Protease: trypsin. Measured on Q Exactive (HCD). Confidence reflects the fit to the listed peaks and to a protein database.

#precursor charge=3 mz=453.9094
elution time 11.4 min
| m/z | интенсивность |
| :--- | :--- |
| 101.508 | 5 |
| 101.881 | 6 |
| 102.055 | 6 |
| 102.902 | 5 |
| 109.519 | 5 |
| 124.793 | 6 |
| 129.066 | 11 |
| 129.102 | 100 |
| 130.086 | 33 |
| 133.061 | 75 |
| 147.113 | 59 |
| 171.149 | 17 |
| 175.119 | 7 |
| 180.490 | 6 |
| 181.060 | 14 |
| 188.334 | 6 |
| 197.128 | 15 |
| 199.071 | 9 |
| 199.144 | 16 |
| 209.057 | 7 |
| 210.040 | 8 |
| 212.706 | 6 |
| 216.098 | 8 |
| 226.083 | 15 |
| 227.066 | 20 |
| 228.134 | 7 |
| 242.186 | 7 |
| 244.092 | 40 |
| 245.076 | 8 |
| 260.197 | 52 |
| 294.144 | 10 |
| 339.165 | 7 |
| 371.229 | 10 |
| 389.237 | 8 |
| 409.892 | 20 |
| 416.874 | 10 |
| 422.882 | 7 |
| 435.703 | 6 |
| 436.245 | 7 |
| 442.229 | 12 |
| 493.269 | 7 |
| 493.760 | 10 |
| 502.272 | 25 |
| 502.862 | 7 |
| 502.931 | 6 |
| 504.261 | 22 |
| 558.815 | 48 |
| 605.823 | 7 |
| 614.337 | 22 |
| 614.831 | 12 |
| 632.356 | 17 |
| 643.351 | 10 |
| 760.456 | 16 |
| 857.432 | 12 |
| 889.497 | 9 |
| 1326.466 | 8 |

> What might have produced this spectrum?
DQLNEKKDELK 99%

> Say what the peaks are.
129.102: y1-H2O; 147.113: y1; 260.197: y2; 558.815: y9++; 244.092: b2; 130.086: y1-NH3; 502.272: y8++; 614.337: y10-NH3++; 504.261: y4; 227.066: b2-NH3; 632.356: y5; 760.456: y6; 226.083: b2-H2O; 371.229: y3-H2O; 493.760: y8-NH3++; 889.497: y7; 216.098: a2; 245.076: internal-DE; 389.237: y3; 493.269: y8-H2O++; 228.134: internal-LN; 339.165: b3-H2O; 242.186: y2-H2O; 436.245: y7-H2O++; 102.055: imm E

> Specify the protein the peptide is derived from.
Leucine-rich repeat-containing protein DDB_G0290503 isoform X1 (LOC106569441, A0ABM3CUI0), residues 949 to 959.